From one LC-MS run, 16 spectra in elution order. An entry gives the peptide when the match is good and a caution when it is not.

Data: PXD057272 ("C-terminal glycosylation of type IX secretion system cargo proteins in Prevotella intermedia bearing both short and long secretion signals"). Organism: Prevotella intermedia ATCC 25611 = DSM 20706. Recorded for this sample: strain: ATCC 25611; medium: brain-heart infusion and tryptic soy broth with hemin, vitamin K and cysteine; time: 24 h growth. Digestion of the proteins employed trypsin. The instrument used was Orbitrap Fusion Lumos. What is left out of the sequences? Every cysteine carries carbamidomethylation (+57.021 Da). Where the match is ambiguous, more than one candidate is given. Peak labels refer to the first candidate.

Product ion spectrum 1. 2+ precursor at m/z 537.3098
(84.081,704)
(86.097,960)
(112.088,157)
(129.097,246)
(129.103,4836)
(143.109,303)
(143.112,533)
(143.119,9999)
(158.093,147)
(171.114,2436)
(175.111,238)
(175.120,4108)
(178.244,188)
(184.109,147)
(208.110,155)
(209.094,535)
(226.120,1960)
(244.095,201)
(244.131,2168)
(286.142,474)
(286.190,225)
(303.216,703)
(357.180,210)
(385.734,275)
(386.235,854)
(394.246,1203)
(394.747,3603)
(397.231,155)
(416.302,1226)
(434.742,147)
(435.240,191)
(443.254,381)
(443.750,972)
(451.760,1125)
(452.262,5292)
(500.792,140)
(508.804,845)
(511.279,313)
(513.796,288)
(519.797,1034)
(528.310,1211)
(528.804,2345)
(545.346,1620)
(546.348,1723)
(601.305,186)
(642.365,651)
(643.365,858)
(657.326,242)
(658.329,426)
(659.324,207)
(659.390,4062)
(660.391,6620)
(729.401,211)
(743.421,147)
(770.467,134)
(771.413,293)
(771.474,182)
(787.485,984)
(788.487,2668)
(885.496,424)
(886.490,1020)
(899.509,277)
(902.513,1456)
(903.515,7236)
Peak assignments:
y1 +R	175.12
y2 +K	303.22
y3 +I	416.30
y4 +E	545.35
y5 +N	659.39
y6 +K	787.49
y6 2+	394.25
y7 +D	902.51
y7 2+	451.76
b2 +GI	171.11
b3 +D	286.14
b6 +KNE	657.33
y1-NH3	158.09
y2-NH3	286.19
y5-NH3	642.37
y6-NH3 2+	385.73
a2	143.12
NEI internal	357.18
Imm-K-NH3	84.08
Imm-L/I	86.10
Imm-R-NH3	112.09
y6-NH3 2+ iso1	386.24
y6 2+ iso1	394.75
y7 2+ iso1	452.26
y4 iso1	546.35
y5-NH3 iso1	643.37
b6 iso1	658.33
y5 iso1	660.39
y6 iso1	788.49
y7 iso1	903.52
Possible peptides:
#1 GIDKNEIKR selected as M+1, 0.90
Formula: C45H81N15O15; Theoretical neutral mass: 1071.6037 Da

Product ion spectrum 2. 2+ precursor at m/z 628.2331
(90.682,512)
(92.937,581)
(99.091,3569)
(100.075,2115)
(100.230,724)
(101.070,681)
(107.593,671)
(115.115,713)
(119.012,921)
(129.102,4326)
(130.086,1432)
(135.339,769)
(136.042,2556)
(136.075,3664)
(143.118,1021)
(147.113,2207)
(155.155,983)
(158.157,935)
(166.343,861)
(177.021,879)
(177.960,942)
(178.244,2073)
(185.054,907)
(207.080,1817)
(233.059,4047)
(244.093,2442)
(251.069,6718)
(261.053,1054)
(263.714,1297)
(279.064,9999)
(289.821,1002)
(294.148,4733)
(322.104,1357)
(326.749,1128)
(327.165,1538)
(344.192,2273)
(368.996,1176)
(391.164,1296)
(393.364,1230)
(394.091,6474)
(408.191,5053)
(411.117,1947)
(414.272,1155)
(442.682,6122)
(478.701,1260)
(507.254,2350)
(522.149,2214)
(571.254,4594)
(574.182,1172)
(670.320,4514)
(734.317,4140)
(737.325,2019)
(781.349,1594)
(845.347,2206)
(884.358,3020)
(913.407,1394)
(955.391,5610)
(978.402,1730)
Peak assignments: nothing assigned
Possible peptides: unknown

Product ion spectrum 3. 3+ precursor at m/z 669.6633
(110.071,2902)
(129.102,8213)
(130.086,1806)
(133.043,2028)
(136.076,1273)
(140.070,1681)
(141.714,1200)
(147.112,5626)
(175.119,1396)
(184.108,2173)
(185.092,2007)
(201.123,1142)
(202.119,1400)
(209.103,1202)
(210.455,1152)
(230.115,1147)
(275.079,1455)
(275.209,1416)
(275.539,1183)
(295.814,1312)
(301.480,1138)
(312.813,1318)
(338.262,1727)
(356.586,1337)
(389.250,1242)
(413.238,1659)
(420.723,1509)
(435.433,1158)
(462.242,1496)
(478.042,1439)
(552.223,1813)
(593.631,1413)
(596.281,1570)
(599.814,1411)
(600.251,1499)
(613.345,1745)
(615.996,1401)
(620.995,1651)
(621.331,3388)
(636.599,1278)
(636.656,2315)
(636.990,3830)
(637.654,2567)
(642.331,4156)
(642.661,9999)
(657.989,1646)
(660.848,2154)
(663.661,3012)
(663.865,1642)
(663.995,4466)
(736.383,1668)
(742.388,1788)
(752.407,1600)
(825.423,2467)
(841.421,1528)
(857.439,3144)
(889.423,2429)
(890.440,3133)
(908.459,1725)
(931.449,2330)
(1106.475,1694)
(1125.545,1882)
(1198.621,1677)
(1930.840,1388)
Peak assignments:
y1 +K	147.11
y2 +K	275.21
y3 +N	389.25
y5 +SH	613.35
y6 +E	742.39
y7 +M[+15.9949]	889.42
y12 2+	752.41
b2 +QT	230.12
y1-H2O	129.10
y1-NH3	130.09
y7-CH4SO	825.42
y10-CH4SO	1198.62
y15-NH3 2+	931.45
b5-NH3	600.25
b7-NH3	841.42
b7-H2O 2+	420.72
a2	202.12
prec-H2O 3+	663.66
prec-NH3 3+	664.00
Imm-H	110.07
Imm-C(cam)	133.04
Possible peptides:
#1 QTCNLKIM[+15.9949]LM[+15.9949]ESHNKK, 0.95
Formula: C82H143N25O27S3; Theoretical neutral mass: 2005.9747 Da

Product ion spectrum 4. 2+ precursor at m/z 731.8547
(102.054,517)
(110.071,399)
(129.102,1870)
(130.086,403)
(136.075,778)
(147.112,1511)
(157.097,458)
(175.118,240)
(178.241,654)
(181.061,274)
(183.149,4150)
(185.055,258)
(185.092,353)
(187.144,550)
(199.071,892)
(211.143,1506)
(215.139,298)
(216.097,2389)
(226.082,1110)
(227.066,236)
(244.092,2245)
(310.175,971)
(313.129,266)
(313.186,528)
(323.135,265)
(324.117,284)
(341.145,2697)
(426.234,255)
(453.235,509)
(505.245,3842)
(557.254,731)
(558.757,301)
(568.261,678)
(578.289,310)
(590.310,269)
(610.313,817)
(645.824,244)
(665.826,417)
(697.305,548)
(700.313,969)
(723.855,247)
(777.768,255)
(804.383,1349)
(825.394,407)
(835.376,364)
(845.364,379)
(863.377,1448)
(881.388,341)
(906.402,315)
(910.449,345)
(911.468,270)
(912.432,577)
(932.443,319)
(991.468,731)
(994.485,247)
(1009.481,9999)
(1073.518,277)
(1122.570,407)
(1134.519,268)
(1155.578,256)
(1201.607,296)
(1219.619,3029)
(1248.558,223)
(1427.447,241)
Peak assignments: nothing assigned
Possible peptides: no reliable match

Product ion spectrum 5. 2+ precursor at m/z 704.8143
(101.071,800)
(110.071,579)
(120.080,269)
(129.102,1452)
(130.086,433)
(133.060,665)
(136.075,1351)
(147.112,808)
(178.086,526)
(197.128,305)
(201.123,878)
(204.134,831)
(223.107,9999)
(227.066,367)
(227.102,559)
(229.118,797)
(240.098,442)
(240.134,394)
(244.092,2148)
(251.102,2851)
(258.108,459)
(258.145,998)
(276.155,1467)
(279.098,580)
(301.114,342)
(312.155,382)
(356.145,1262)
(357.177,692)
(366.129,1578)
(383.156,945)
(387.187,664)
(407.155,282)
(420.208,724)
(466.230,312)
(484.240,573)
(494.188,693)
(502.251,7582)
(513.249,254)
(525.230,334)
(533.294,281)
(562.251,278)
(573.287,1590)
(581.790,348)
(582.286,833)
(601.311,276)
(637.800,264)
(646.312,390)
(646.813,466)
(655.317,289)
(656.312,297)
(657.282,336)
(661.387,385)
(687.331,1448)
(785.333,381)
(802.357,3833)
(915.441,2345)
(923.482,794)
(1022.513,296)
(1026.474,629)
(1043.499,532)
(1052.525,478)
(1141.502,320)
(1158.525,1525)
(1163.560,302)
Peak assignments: nothing assigned
Possible peptides: not identified
Part of the spectrum fits: VEQEFDKISEGK (2+), giving y1 147.11, y2 204.13, b2 229.12, b3 357.18, y4 420.21, y5 533.29, y6 661.39, y8 923.48, y9 1052.53

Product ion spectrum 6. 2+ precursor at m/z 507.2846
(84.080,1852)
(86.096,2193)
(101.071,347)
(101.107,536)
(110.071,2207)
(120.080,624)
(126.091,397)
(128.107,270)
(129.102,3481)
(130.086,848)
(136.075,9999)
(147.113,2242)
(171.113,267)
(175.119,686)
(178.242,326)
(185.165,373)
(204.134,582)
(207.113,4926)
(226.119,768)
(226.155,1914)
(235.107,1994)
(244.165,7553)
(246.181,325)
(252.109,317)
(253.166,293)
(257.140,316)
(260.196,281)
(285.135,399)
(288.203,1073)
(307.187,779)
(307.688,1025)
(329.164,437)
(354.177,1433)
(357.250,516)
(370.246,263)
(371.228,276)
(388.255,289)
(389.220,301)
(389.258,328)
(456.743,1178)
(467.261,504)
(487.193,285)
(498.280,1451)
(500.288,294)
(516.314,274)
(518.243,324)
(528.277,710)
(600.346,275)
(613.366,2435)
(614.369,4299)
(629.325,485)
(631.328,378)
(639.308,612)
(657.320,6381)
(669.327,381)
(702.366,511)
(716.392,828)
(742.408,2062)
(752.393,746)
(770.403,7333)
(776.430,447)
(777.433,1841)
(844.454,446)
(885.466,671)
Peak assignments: nothing assigned
Possible peptides: unidentified

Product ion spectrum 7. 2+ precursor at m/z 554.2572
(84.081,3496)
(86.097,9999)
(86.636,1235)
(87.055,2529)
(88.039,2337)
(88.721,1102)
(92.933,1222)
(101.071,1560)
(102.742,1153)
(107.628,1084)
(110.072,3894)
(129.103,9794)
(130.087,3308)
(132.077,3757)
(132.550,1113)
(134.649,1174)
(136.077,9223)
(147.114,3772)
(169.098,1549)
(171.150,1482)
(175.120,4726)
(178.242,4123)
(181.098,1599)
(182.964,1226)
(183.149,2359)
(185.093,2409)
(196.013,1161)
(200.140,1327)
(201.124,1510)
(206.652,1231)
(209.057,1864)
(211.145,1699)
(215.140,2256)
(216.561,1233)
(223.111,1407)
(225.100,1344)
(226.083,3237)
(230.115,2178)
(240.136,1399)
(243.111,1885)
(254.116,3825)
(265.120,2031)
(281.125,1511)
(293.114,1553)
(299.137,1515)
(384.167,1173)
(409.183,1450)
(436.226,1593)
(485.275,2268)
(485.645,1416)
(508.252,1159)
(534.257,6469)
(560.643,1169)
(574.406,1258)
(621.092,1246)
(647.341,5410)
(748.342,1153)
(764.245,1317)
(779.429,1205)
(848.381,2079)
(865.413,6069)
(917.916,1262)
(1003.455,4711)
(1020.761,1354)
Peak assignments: nothing assigned
Possible peptides: unidentified

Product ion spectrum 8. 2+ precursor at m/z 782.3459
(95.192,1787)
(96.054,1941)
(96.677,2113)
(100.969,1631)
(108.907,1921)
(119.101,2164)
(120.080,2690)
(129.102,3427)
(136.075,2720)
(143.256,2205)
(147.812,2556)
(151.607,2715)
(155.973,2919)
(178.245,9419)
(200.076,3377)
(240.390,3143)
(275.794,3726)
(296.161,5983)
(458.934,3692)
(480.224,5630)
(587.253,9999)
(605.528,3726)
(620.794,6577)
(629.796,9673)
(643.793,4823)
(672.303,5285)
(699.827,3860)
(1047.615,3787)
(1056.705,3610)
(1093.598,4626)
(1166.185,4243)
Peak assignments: nothing assigned
Possible peptides: unidentified

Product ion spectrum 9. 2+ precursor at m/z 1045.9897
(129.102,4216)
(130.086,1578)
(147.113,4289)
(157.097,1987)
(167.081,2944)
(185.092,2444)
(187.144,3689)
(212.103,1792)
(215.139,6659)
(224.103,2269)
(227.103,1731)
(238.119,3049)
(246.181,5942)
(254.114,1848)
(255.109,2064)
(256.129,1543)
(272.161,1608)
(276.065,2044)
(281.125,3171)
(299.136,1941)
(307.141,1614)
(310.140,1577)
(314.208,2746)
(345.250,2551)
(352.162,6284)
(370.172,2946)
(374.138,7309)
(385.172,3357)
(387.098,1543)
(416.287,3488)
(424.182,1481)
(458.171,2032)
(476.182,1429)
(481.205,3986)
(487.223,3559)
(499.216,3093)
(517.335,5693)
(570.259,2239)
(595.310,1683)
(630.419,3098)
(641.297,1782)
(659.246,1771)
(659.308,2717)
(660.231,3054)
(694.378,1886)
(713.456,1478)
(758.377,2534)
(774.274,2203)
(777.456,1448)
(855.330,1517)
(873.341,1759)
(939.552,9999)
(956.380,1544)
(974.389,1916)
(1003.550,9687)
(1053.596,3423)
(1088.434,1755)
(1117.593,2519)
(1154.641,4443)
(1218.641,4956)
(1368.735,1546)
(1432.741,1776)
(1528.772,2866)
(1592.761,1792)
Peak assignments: nothing assigned
Possible peptides: unknown

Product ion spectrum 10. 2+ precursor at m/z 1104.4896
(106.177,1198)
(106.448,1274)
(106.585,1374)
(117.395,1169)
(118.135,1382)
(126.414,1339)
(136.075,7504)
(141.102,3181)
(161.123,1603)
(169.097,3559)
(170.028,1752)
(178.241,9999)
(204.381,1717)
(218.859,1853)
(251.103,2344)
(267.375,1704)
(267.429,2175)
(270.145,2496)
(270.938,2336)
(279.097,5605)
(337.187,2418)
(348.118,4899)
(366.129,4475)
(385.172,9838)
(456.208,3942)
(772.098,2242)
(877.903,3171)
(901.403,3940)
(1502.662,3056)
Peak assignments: nothing assigned
Possible peptides: not identified

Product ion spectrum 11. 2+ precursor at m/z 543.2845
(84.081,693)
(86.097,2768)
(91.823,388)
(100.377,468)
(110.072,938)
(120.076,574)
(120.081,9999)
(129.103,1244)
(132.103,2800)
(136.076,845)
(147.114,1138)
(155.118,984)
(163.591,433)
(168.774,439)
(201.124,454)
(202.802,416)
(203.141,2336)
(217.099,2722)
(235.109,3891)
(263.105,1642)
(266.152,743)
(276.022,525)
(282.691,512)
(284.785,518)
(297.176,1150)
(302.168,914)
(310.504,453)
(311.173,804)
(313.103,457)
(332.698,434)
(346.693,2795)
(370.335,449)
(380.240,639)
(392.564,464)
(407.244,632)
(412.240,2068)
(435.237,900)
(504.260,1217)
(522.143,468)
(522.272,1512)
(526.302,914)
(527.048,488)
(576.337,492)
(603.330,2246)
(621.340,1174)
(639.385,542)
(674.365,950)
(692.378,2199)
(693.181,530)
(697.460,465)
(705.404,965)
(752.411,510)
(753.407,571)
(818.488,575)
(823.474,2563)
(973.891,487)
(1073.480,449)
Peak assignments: nothing assigned
Possible peptides: none found

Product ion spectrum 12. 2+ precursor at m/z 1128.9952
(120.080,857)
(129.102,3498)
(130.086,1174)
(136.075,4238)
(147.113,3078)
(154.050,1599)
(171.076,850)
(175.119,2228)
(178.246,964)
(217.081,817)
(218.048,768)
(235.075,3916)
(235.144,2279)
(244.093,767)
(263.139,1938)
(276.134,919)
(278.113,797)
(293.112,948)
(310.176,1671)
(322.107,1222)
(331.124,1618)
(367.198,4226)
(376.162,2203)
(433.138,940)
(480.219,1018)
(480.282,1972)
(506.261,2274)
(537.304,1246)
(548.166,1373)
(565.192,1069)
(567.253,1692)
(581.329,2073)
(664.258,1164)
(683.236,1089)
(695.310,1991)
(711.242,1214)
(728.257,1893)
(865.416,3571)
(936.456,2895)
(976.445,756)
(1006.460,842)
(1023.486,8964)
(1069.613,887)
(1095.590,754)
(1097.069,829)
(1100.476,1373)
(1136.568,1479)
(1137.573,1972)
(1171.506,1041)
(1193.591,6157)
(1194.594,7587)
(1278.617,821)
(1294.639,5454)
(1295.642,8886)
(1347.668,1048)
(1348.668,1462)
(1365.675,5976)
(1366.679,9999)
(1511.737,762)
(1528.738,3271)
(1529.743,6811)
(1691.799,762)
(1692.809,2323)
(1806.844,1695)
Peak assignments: nothing assigned
Possible peptides: not identified

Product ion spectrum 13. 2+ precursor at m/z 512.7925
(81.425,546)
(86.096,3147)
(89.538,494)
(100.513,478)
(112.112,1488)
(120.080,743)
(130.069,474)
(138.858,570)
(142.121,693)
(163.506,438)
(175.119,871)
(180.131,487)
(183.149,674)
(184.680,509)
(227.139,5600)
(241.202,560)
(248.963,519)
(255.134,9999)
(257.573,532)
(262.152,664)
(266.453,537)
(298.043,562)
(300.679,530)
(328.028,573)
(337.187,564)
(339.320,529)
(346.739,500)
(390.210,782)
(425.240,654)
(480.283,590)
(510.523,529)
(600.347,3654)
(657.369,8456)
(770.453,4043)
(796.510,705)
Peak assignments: nothing assigned
Possible peptides: not identified

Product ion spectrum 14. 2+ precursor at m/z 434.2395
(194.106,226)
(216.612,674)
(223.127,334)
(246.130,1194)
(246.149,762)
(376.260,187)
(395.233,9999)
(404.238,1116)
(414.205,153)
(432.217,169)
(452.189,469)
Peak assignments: nothing assigned
Possible peptides: no confident match

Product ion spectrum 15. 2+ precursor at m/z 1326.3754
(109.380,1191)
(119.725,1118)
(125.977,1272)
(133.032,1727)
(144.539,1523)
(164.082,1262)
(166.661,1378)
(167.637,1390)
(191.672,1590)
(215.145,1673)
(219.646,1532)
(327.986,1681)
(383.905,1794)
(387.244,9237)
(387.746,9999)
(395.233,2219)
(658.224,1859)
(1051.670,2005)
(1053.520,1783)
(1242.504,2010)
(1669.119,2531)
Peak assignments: nothing assigned
Possible peptides: no confident match

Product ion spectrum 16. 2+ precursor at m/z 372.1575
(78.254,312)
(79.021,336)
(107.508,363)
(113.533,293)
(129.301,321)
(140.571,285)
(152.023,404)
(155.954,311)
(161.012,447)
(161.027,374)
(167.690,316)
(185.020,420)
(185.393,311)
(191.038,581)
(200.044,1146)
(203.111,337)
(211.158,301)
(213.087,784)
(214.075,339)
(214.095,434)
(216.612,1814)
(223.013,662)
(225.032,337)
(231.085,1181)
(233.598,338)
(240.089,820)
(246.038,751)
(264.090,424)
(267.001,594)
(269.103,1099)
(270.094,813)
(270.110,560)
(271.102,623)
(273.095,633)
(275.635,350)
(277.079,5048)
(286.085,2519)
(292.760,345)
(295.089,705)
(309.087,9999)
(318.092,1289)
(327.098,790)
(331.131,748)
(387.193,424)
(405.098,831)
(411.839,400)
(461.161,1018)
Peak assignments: nothing assigned
Possible peptides: not identified